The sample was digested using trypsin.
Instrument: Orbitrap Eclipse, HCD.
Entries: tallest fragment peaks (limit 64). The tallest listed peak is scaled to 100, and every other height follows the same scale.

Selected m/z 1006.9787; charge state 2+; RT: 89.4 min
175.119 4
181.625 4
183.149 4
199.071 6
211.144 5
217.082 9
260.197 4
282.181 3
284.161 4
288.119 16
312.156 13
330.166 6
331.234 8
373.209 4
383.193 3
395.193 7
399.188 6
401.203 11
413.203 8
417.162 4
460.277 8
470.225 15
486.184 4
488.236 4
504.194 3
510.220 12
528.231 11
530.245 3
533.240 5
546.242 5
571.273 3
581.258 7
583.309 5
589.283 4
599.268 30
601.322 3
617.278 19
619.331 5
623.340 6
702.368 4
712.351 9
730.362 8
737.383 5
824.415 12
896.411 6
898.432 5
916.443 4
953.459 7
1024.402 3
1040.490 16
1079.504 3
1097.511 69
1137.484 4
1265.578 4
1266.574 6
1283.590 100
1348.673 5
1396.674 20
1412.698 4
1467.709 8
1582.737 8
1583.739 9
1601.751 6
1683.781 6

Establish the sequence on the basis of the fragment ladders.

Precursor m/z 1006.9787, charge 2+, neutral mass 2011.943 Da.

Take water plus a proton (19.018) as the start and read the y series from the C-terminus:
y2 260.197: +241.179 = maybe K + L/I; order not shown
y3 331.234: +71.037 = A
y4 460.277: +129.043 = E
y5 623.340: +163.063 = Y
y6 737.383: +114.043 = N
y7 824.415: +87.032 = S
y8 953.459: +129.044 = E
y9 1040.490: +87.031 = S
y10 1097.511: +57.021 = G
y11 1283.590: +186.079 = W
y12 1396.674: +113.084 = L/I
y13 1467.709: +71.035 = A
y14 1582.737: +115.028 = D
y15 1683.781: +101.044 = T
Last y ion to whole peptide (MH+): 329.17 = residues not identified by this step

b series, N-terminal residue first, counted from a proton (1.007):
b2 217.082: +216.075 = maybe D + T, or E + S; order not shown
b3 330.166: +113.084 = L/I
b5 546.242: +216.076 = maybe D + T, or E + S; order not shown
b6 617.278: +71.036 = A
b7 730.362: +113.084 = L/I
b8 916.443: +186.081 = W

These singly charged ions give only part of the sequence: [216.075 Da]LTDALWGSESNYEA[241.179 Da]. L stands for leucine or isoleucine, which have the same mass.

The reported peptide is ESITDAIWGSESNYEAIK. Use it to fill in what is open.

ES weighs 216.075, for the gap of 216.075.
IK weighs 241.179, for the gap of 241.179.
Peptide mass: 2011.937 Da (calculated).

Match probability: 99%
Matched peaks:
  1283.590 y11
  1097.511 y10
  599.268 b6-H2O
  1396.674 y12
  617.278 b6
  288.119 TDA internal
  1040.490 y9
  312.156 b3-H2O
  824.415 y7
  528.231 b5-H2O
  401.203 ITDA internal
  217.082 b2
  712.351 b7-H2O
  1583.739 y14 iso1
  1467.709 y13
  460.277 y4
  730.362 b7
  413.203 b4-H2O
  331.234 y3
  1582.737 y14
  953.459 y8
  1266.574 y11-NH3
  623.340 y5
  199.071 b2-H2O
  330.166 b3
  1683.781 y15
  898.432 b8-H2O
  737.383 y6
  546.242 b5
  916.443 b8
  589.283 a6
  260.197 y2
  1265.578 y11-H2O
  702.368 a7
  1079.504 y10-H2O